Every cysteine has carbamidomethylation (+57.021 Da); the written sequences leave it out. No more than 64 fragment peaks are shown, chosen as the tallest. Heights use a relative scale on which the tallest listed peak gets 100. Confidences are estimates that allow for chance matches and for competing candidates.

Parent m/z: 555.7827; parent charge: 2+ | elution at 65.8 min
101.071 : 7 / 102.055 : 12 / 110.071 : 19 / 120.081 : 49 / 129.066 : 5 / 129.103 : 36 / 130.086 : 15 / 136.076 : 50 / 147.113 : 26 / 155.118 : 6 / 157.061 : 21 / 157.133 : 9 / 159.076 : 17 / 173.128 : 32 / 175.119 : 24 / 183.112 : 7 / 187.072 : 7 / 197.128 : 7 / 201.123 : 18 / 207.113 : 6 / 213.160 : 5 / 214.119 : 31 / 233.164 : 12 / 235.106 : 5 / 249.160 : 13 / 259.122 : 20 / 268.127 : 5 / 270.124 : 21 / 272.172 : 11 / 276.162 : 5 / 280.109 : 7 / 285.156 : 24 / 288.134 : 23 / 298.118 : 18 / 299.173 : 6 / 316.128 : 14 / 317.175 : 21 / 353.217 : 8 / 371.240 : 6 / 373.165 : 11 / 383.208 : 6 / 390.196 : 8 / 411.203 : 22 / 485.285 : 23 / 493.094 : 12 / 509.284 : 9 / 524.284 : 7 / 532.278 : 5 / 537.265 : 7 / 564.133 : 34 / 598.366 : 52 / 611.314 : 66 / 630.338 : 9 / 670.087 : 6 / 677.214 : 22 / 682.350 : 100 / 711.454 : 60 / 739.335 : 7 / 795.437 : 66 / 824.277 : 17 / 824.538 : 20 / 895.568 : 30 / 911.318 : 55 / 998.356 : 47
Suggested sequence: EWLASTFTR
Estimated confidence: 99%
Molecular formula: C51H75N13O15
Theoretical neutral mass: 1109.5506 Da
Bonds covered: 6 of 8
Source protein: Dual specificity calcium/calmodulin-dependent 3',5'-cyclic nucleotide phosphodiesterase 1 (Pde1c, B7YZV4)
Species: Drosophila melanogaster
Observed mass: 1109.551 Da
Peak labels:
101.071 : 7 ? / 102.055 : 12 a1 / 110.071 : 19 ? / 120.081 : 49 immonium F / 129.066 : 5 ? / 129.103 : 36 ? / 130.086 : 15 ? / 136.076 : 50 ? / 147.113 : 26 ? / 155.118 : 6 ? / 157.061 : 21 ? / 157.133 : 9 ? / 159.076 : 17 ? / 173.128 : 32 ? / 175.119 : 24 y1 / 183.112 : 7 ? / 187.072 : 7 ? / 197.128 : 7 ? / 201.123 : 18 ? / 207.113 : 6 ? / 213.160 : 5 ? / 214.119 : 31 ? / 233.164 : 12 ? / 235.106 : 5 ? / 249.160 : 13 ? / 259.122 : 20 ? / 268.127 : 5 ? / 270.124 : 21 ? / 272.172 : 11 ? / 276.162 : 5 y2 / 280.109 : 7 ? / 285.156 : 24 ? / 288.134 : 23 a2 / 298.118 : 18 b2-H2O / 299.173 : 6 ? / 316.128 : 14 b2 / 317.175 : 21 ? / 353.217 : 8 ? / 371.240 : 6 ? / 373.165 : 11 ? / 383.208 : 6 ? / 390.196 : 8 ? / 411.203 : 22 b3-H2O / 485.285 : 23 ? / 493.094 : 12 ? / 509.284 : 9 ? / 524.284 : 7 y4 / 532.278 : 5 ? / 537.265 : 7 ? / 564.133 : 34 ? / 598.366 : 52 ? / 611.314 : 66 y5 / 630.338 : 9 ? / 670.087 : 6 ? / 677.214 : 22 ? / 682.350 : 100 y6 / 711.454 : 60 ? / 739.335 : 7 ? / 795.437 : 66 y7 / 824.277 : 17 ? / 824.538 : 20 ? / 895.568 : 30 ? / 911.318 : 55 ? / 998.356 : 47 ?

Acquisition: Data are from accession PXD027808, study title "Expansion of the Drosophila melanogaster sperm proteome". The biological material was derived from Drosophila melanogaster. Proteomic analysis of sperm isolated from seminal vesicles of Drosophila melanogaster males to expand the sperm proteome. Sperm came from 7-day-old virgin and mated males, about 300 males pooled per replicate, with two biological replicates per condition planned. Sample details: strain: w1118; material: sperm from seminal vesicles; time: 7 days old; medium: cornmeal medium. enzyme=trypsin. MS used: Q Exactive.